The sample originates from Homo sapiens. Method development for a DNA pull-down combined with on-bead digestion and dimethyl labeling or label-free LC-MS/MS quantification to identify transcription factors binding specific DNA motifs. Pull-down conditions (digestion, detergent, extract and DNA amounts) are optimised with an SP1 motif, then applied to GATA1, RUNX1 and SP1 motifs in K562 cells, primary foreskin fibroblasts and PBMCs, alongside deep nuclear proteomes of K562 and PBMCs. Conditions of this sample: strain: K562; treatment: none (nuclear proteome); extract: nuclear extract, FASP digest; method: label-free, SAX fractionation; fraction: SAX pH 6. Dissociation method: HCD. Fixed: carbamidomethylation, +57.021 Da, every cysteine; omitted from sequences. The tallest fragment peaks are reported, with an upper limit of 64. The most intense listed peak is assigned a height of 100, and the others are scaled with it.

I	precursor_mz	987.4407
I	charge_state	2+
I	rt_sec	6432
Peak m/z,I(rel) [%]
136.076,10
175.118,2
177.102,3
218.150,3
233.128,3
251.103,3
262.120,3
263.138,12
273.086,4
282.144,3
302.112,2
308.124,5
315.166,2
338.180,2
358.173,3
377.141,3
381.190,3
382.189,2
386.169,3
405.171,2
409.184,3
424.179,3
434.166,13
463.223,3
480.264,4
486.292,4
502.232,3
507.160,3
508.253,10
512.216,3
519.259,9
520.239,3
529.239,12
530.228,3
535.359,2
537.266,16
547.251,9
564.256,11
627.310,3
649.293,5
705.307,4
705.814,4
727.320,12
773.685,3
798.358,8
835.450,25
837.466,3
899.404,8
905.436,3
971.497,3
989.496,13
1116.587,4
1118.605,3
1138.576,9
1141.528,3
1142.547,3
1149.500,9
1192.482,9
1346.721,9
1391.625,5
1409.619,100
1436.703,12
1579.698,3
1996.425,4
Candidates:
* GSSYGIPYSYTAYGSSDAK	fairly high, 90%
Elemental formula: C88H124N20O32
Calculated monoisotopic mass: 1972.8691 Da
Precursor error: -1.1 ppm
Share of listed intensity explained: 46%
Protein's organism: Homo sapiens
Precursor neutral mass: 1972.867 Da
Residues the ladder does not order: G1-Y4, G5-I6, P7-Y8, S9-Y10, G14-D17, A18-K19
Annotation: y2 at 218.150 | y6 at 564.256 | y7 at 727.320 | y8 at 798.358 | y9 at 899.404 | y11 at 1149.500 | y13 at 1409.619 | y13²⁺ at 705.307 | y15 at 1579.698 | y3-H2O at 315.166 | y13-H2O at 1391.625 | b4-H2O at 377.141 | b5-H2O at 434.166 | b6-H2O at 547.251 | int(SY) at 251.103 | int(SYG) at 308.124 | Y immonium at 136.076 | y13²⁺ iso1 at 705.814